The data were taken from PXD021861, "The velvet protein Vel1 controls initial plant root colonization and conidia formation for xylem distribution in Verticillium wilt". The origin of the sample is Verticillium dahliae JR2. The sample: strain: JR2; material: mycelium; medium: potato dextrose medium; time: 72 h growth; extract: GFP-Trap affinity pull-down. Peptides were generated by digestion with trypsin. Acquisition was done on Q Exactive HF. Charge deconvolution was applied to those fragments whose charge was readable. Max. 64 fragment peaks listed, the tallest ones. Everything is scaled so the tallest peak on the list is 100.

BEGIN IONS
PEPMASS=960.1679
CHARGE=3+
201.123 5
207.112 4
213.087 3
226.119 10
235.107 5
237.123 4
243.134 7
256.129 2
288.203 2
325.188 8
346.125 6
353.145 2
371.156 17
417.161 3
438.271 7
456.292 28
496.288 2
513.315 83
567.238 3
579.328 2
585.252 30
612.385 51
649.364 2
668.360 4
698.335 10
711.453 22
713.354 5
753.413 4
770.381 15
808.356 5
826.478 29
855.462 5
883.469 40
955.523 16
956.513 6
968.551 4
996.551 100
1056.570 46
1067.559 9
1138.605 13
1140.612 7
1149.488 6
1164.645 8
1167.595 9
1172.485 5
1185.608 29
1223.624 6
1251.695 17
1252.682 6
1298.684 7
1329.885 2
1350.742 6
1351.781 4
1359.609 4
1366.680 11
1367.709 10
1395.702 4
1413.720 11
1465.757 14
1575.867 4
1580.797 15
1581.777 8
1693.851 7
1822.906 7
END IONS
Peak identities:
- y2 +LR, 288.20
- y4 +PA, 456.29
- y5 +G, 513.32
- y6 +V, 612.39
- y7 +V, 711.45
- y8 +D, 826.48
- y9 +E, 955.52
- y10 +T, 1056.57
- y11 +E, 1185.61
- y12 +L, 1298.68
- y13 +D, 1413.72
- b2 +AY, 235.11
- b6, 713.35
- b7 +G, 770.38
- b8 +I, 883.47
- b9 +L, 996.55
- b11 +PA, 1164.65
- b13 +SD, 1366.68
- b14 +V, 1465.76
- b15 +D, 1580.80
- b17 +LE, 1822.91
- y5-NH3, 496.29
- y11-H2O, 1167.60
- y13-H2O, 1395.70
- a2, 207.11
- a9, 968.55
- internal GPA, 226.12
- internal LE, 243.13
- internal PAS, 256.13
- internal VGPA, 325.19
- internal TED, 346.13
- internal PASD, 371.16
- internal SDVD, 417.16
- internal PASDVD, 585.25
Candidate: AYIVEHGILPASDVDLETEDVVGPALR
Probability: 99%
Formula: C128H204N32O43; Calculated monoisotopic mass: 2877.4760 Da; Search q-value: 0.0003